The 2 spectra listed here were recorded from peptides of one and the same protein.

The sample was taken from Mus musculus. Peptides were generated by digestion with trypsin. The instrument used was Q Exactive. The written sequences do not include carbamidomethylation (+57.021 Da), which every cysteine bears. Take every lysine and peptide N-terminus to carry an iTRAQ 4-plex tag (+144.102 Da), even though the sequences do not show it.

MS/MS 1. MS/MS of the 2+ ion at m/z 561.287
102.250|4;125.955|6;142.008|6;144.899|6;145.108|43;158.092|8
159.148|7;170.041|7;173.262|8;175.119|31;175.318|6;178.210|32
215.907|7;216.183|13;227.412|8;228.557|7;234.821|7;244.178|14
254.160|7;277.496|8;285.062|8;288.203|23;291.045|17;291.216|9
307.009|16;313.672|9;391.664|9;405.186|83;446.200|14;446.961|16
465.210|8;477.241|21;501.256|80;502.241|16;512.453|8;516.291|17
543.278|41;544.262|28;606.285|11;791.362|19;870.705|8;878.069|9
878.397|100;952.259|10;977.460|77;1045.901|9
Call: VSGQEQSSR
Probability correct: 98%
Alternatives: none found
Identified fragments: 145.108 is tag ion; 158.092 is y1-NH3+; 175.119 is y1+; 216.183 is a1+; 244.178 is b1+; 477.241 is y4+; 516.291 is b4+; 606.285 is y5+; 791.362 is y7+; 878.397 is y8+

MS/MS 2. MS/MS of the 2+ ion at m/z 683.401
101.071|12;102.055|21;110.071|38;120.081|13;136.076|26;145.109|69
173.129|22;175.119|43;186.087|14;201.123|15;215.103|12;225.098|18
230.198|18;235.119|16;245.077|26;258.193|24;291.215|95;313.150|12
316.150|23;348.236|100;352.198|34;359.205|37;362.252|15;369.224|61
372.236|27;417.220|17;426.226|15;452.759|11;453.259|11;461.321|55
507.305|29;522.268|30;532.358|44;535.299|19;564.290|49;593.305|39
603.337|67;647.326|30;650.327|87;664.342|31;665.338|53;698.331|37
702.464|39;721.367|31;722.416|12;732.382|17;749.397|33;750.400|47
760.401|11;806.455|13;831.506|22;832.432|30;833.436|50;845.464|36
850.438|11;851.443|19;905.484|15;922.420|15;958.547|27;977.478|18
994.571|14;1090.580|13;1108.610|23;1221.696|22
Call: LNYEGLAIGK
Probability correct: 99%
Alternatives: none found
Identified fragments: 102.055 is E immonium; 136.076 is Y immonium; 145.109 is tag ion; 230.198 is a1+; 258.193 is b1+; 291.215 is y1+; 348.236 is y2+; 372.236 is b2+; 461.321 is y3+; 507.305 is a3+; 532.358 is y4+; 535.299 is b3+; 664.342 is b4+; 702.464 is y6+; 721.367 is b5+; 831.506 is y7+; 905.484 is b7+; 994.571 is y8+; 1108.610 is y9+

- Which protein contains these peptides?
  Protein angel homolog 2 (Angel2, Q8K1C0).

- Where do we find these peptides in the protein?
  LNYEGLAIGK (369-378), VSGQEQSSR (379-387).

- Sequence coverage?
  19 of its 544 residues (3%).